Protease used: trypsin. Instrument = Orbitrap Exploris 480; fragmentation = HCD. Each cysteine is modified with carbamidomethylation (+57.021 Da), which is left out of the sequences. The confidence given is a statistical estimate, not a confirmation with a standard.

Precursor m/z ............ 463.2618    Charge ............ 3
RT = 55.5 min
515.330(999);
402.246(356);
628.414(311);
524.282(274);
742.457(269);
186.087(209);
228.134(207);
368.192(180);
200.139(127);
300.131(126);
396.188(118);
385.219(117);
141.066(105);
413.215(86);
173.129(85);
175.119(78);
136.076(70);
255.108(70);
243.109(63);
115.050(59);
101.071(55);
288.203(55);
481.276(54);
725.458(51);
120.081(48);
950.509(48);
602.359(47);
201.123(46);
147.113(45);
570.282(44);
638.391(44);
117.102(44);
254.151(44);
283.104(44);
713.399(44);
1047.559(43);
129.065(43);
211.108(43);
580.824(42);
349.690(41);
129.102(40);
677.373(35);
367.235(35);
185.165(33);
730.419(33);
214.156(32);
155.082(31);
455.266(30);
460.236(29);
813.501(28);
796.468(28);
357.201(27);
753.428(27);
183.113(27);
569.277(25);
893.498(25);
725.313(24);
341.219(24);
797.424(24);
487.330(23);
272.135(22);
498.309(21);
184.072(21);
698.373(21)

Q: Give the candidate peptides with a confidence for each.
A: VQIPGYQDALRK, probability 99%

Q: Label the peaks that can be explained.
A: 101.071 [imm. Q] | 129.102 [y1-H2O] | 136.076 [imm. Y] | 147.113 [y1] | 200.139 [a2] | 211.108 [b2-NH3] | 228.134 [b2] | 341.219 [b3] | 357.201 [y6-NH3++] | 487.330 [y4] | 524.282 [y9++] | 580.824 [y10++] | 602.359 [y5] | 713.399 [y6-NH3] | 730.419 [y6] | 950.509 [y8] | 1047.559 [y9]

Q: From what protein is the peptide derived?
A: V-type ATP synthase subunit D (BT_1297, Q8A877, Bacteroides thetaiotaomicron), residues 159 to 170 (shared; other genes: 3).

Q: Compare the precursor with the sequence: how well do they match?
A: Theoretical m/z = 463.2613, thus error = +1.2 ppm.

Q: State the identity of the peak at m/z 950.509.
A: The peak at m/z 950.509 belongs to y8, i.e. the last 8 residues (GYQDALRK), charge 1+.

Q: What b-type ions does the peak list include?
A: b2 and b3.